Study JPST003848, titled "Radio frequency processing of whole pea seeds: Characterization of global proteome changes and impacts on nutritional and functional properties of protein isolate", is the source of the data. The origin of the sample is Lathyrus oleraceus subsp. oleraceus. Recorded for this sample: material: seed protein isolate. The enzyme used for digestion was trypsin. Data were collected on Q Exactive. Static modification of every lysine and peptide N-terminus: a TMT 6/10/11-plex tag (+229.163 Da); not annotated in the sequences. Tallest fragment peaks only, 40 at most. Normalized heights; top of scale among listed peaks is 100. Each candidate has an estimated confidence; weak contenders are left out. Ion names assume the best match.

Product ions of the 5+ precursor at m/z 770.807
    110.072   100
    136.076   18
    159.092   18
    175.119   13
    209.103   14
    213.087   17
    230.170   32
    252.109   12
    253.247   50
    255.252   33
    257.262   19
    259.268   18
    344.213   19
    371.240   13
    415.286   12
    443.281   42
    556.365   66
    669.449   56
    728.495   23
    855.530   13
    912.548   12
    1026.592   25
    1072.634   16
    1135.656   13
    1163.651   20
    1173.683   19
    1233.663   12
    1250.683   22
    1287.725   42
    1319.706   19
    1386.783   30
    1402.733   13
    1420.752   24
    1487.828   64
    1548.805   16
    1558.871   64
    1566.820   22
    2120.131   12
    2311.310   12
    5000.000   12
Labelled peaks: H immonium 110.072, b3+ 556.365, y12+ 1487.828, y13+ 1558.871, b4+ 669.449, y10+ 1287.725, b2+ 443.281, tag ion 230.170, y11+ 1386.783, b7+ 1026.592, b11-H2O+ 1420.752, y4+ 728.495, b12+ 1566.820, b9+ 1250.683, b8+ 1163.651, b1+ 344.213, y9+ 1173.683, b10-H2O+ 1319.706, W immonium 159.092, Y immonium 136.076, PD internal 213.087, y8+ 1072.634, b12-H2O+ 1548.805, HA internal 209.103, y1+ 175.119, a8+ 1135.656, b5+ 855.530, y3+ 371.240, a2+ 415.286, NH internal 252.109, b9-NH3+ 1233.663, b6+ 912.548
Peptide call: NVIIWGNHSSTQYPDVNHATVNTSAGEKPVR
Estimated confidence: secure
Alternatives: none
Formula: C163[13C]8H267N47[15N]2O52 | Theoretical neutral mass: 3848.9964 Da | Intensity explained: 84% | Protein match: Malate dehydrogenase (KIW84_063357, A0A9D4W9U4) | Residues: 181-211 | Measured neutral mass: 3848.999 Da | Order not shown by the fragments: S10-Q12, Y13-H18, S24-E27, P29-V30